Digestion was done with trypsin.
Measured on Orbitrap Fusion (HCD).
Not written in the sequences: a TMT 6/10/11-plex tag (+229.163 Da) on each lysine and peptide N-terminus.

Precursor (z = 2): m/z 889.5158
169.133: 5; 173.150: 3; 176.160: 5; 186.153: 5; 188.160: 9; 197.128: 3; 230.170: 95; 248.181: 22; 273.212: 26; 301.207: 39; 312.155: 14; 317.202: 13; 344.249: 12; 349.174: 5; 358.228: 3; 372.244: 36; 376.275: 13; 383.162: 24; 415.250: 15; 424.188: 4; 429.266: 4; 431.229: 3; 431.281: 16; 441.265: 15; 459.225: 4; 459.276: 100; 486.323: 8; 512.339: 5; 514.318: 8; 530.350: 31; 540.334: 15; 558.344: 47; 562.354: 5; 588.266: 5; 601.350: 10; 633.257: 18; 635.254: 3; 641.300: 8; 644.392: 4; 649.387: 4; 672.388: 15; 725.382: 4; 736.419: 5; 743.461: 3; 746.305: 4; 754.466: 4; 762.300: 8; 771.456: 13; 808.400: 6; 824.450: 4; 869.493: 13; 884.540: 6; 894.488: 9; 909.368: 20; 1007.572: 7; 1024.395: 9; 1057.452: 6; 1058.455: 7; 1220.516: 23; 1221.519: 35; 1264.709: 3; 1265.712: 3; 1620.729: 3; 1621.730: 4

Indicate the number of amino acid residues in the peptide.
Peptide length = 13 residues.

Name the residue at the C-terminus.
Lysine, symbol K.

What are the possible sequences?
  ANVSAVLGTSSWK, 0.99

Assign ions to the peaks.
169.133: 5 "unassigned"; 173.150: 3 "unassigned"; 176.160: 5 "unassigned"; 186.153: 5 "unassigned"; 188.160: 9 "unassigned"; 197.128: 3 "unassigned"; 230.170: 95 "tag ion"; 248.181: 22 "unassigned"; 273.212: 26 "a1"; 301.207: 39 "b1"; 312.155: 14 "unassigned"; 317.202: 13 "unassigned"; 344.249: 12 "unassigned"; 349.174: 5 "unassigned"; 358.228: 3 "unassigned"; 372.244: 36 "unassigned"; 376.275: 13 "y1"; 383.162: 24 "unassigned"; 415.250: 15 "b2"; 424.188: 4 "unassigned"; 429.266: 4 "unassigned"; 431.229: 3 "unassigned"; 431.281: 16 "unassigned"; 441.265: 15 "unassigned"; 459.225: 4 "unassigned"; 459.276: 100 "unassigned"; 486.323: 8 "a3"; 512.339: 5 "unassigned"; 514.318: 8 "b3"; 530.350: 31 "unassigned"; 540.334: 15 "unassigned"; 558.344: 47 "unassigned"; 562.354: 5 "y2"; 588.266: 5 "unassigned"; 601.350: 10 "b4"; 633.257: 18 "unassigned"; 635.254: 3 "unassigned"; 641.300: 8 "unassigned"; 644.392: 4 "a5"; 649.387: 4 "y3"; 672.388: 15 "b5"; 725.382: 4 "unassigned"; 736.419: 5 "y4"; 743.461: 3 "a6"; 746.305: 4 "unassigned"; 754.466: 4 "unassigned"; 762.300: 8 "unassigned"; 771.456: 13 "b6"; 808.400: 6 "unassigned"; 824.450: 4 "unassigned"; 869.493: 13 "unassigned"; 884.540: 6 "b7"; 894.488: 9 "y6"; 909.368: 20 "unassigned"; 1007.572: 7 "y7"; 1024.395: 9 "unassigned"; 1057.452: 6 "unassigned"; 1058.455: 7 "unassigned"; 1220.516: 23 "unassigned"; 1221.519: 35 "unassigned"; 1264.709: 3 "y10"; 1265.712: 3 "y10 isotope"; 1620.729: 3 "unassigned"; 1621.730: 4 "unassigned"

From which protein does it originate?
Sodium/calcium exchanger Calx (Calx, Q9VDG5), residues 709 to 721.

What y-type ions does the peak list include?
y1, y2, y3, y4, y6, y7 and y10.